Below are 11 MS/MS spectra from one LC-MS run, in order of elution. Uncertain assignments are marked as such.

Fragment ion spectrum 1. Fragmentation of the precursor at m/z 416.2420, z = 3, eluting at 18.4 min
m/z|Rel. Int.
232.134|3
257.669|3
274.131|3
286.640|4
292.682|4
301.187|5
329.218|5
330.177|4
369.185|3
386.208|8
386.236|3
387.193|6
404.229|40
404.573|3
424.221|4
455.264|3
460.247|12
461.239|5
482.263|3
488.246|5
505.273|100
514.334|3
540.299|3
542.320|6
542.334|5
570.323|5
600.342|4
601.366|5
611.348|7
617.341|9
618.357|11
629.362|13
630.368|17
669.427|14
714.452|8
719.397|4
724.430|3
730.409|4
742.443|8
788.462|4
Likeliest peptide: SKKDGIITGTAR
How sure: 90%
Modified residues: none
Neutral mass: 1245.704 Da
Peak labels: y5 = 505.273, y4 = 404.229, b6 = 629.362, y6 = 618.357, a7 = 714.452, b7 = 742.443, b6-H2O = 611.348, a6 = 601.366, y5-NH3 = 488.246, y6-H2O = 600.342, y8 = 788.462, y3-NH3 = 330.177, b7-H2O = 724.430

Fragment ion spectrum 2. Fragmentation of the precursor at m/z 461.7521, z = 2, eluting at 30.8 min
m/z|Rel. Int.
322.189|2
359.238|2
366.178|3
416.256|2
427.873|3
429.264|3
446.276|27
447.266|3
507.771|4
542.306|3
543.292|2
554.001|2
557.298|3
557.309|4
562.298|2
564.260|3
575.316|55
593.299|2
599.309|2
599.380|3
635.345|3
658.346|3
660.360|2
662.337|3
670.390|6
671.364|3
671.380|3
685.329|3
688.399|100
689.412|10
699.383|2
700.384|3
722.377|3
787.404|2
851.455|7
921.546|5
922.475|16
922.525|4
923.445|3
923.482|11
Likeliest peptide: AYLESIAR
How sure: 99%
Modified residues: none
Neutral mass: 921.490 Da
Peak labels: y6 = 688.399, y5 = 575.316, y4 = 446.276, y7 = 851.455, y6-H2O = 670.390, y5-H2O = 557.309, b5 = 564.260, y6-NH3 = 671.380, y3 = 359.238

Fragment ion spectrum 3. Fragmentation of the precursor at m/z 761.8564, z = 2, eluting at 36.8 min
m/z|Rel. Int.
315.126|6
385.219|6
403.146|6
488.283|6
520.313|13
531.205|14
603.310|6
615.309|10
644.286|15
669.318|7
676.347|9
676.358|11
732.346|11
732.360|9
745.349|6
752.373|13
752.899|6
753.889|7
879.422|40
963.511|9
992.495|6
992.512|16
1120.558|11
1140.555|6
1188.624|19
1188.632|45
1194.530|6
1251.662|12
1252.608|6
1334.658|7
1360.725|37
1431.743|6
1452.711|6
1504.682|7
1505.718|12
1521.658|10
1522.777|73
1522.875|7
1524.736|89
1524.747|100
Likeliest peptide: TDADQIFEDNNIK
How sure: 99%
Modified residues: none
Neutral mass: 1521.698 Da
Peak labels: y7 = 879.422, y8 = 992.512, b6 = 644.286, b5 = 531.205, y6 = 732.346, y9 = 1120.558, y5 = 603.310, b4 = 403.146, y4 = 488.283

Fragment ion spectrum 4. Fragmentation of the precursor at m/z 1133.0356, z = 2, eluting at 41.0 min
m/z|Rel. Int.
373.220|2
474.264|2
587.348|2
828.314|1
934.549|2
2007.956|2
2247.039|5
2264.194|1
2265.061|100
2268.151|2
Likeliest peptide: AADYYDEAFGNNPHILTPTR
How sure: 90%
Modified residues: none
Neutral mass: 2264.057 Da
Peak labels: parent = 2265.061, y8 = 934.549, y5 = 587.348, y3 = 373.220, y4 = 474.264, y17 = 2007.956, b7 = 828.314

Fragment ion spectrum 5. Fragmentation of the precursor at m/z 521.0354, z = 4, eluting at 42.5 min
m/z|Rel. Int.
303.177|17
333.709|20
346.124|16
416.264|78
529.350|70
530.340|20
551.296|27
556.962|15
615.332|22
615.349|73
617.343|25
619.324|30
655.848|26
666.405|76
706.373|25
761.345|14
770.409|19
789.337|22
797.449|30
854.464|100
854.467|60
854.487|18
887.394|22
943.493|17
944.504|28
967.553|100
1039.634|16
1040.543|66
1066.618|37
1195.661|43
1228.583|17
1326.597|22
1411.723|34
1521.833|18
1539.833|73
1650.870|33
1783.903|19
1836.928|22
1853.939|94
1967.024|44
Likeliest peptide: IIADEKTDEVLGMHIIGAR
How sure: 99%
Modified residues: none
Neutral mass: 2080.112 Da
Peak labels: y9 = 967.553, y4 = 416.264, y6 = 666.405, y14 = 1539.833, y5 = 529.350, y8 = 854.467, y11 = 1195.661, y10 = 1066.618, y13 = 1411.723, y15-H2O = 1650.870, y7 = 797.449, y12++ = 655.848, y13++ = 706.373, y17-H2O = 1836.928, y6++ = 333.709, y16 = 1783.903, y14-H2O = 1521.833, y3 = 303.177, int(TDE) = 346.124, y15+++ = 556.962

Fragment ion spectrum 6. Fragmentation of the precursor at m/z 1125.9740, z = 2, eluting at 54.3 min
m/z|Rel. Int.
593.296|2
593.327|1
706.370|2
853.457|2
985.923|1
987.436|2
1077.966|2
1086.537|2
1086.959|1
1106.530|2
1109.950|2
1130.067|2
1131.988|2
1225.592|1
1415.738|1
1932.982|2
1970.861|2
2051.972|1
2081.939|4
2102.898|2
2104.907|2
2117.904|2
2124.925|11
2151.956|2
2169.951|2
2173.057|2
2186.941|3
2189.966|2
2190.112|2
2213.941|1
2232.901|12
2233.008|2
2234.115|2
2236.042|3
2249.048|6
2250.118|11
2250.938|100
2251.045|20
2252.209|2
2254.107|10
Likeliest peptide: M(+15.99)MC(+57.02)NNM(+15.99)NVEQNFLDMISK
How sure: 30%
Could also be: MM(+15.99)C(+57.02)NNM(+15.99)NVEQNFLDMISK 15%; M(+15.99)M(+15.99)C(+57.02)NNMNVEQNFLDMISK 15%
Localization is not certain.
Neutral mass: 2249.933 Da
Peak labels for the leading candidate: parent = 2250.938, y7 = 853.457, y6 = 706.370, y5 = 593.296

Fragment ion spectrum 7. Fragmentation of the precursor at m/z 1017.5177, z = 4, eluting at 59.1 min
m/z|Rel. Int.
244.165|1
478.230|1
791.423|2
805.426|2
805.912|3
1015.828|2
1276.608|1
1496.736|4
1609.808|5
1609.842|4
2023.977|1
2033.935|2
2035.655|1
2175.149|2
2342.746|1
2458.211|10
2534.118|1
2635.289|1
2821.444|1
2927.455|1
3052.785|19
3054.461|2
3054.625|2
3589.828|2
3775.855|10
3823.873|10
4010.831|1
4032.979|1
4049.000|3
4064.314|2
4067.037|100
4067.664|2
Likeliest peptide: YKGESEPIDLVAGHIPGAINIPFSENLDHNGYFLDPK
How sure: 60%
Neutral mass: 4066.042 Da
Peak labels: parent = 4067.037, b35 = 3823.873, y35 = 3775.855, y22 = 2458.211, b15 = 1609.808, b14 = 1496.736, y33 = 3589.828, b15++ = 805.426, b21 = 2175.149, b4 = 478.230, y2 = 244.165

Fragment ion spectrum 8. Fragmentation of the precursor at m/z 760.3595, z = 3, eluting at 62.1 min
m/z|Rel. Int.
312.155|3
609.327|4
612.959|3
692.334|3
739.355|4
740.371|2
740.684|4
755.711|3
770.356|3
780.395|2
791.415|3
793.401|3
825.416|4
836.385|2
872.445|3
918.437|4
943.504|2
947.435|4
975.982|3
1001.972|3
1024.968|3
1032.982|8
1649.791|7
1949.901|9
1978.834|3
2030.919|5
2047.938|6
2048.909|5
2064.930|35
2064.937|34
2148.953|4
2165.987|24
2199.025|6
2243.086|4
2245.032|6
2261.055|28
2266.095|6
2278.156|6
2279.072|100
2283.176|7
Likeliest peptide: LTDNWM(+15.99)NSVDHILDEYLGK
How sure: 90%
Modified residues: oxidation on M6
Neutral mass: 2278.057 Da
Peak labels: parent = 2279.072, y17 = 2064.930, y18 = 2165.987, y16 = 1949.901, y17++ = 1032.982, y14 = 1649.791, y18-NH3 = 2148.953, y15++ = 918.437, y5 = 609.327, b3-H2O = 312.155

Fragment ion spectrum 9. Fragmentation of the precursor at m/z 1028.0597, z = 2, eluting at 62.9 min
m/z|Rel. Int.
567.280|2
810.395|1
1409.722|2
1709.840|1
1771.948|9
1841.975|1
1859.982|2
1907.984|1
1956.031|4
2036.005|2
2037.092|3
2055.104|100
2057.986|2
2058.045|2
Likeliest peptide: VPSPGESITEVEIATWLVK
How sure: 60%
Neutral mass: 2054.105 Da
Peak labels: parent = 2055.104, y16 = 1771.948, y18 = 1956.031, b14 = 1409.722, b6 = 567.280, y17-NH3 = 1841.975

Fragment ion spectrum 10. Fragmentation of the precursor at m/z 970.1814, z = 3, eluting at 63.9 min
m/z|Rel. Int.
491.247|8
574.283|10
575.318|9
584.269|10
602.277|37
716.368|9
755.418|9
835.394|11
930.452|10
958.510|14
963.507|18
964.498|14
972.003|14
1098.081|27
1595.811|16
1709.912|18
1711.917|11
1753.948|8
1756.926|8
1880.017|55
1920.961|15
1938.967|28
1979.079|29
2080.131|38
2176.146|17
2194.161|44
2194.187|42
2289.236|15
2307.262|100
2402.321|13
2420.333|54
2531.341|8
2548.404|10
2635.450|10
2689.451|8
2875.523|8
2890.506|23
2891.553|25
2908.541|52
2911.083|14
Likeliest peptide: SDASQLLNTVGLTTSTAVLGAVKDSQFGK
How sure: 90%
Modified residues: none
Neutral mass: 2907.522 Da
Peak labels: y23 = 2307.262, y19 = 1880.017, y24 = 2420.333, parent = 2908.541, y22 = 2194.161, y21 = 2080.131, b6 = 602.277, y20 = 1979.079, y17 = 1709.912, y22-H2O = 2176.146, y23-H2O = 2289.236, parent-NH3+++ = 964.498, y24-H2O = 2402.321, y26 = 2635.450, b9 = 930.452, y25 = 2548.404, a6 = 574.283, b6-H2O = 584.269, y11++ = 575.318, y27-NH3 = 2689.451

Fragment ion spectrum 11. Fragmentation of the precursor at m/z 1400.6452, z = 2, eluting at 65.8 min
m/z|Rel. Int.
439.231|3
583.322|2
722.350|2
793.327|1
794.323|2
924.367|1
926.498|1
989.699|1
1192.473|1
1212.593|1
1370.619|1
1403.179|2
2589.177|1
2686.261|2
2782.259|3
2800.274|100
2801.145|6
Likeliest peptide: NPQVPVEEIEDVIFGC(+57.02)ANQAGEDNR
How sure: 60%
Neutral mass: 2799.276 Da
Peak labels: parent = 2800.274, b4 = 439.231, y24 = 2686.261, y23 = 2589.177

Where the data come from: Sampled organism(s): Chryseobacterium nematophagum. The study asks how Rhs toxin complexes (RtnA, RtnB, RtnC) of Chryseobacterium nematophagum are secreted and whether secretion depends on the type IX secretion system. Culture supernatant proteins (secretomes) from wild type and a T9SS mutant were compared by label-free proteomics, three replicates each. Experimental condition: material: culture supernatant (secreted proteins); time: overnight culture; extract: TCA precipitation. The protein sample was treated with trypsin for digestion. Data were collected on timsTOF HT.